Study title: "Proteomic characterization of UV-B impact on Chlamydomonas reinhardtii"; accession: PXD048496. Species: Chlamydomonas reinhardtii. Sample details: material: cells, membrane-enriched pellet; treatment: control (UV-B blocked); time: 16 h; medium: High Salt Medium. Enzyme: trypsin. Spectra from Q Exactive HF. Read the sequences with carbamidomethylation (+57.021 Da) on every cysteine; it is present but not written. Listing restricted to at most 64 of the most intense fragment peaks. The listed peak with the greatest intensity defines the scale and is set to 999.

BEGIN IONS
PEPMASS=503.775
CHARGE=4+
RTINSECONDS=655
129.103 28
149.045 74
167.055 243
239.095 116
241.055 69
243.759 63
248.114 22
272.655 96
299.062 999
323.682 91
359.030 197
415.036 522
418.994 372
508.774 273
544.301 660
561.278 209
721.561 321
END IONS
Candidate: GAAAAAARPHAAAPAAAAPAATGK
Estimated confidence: about even
Not ruled out: nothing close
Observed mass: 2011.071 Da
Fragment ions:
ion	m/z
y_6	544.301
y_6++	272.655
b_12++	508.774
y_1-H2O	129.103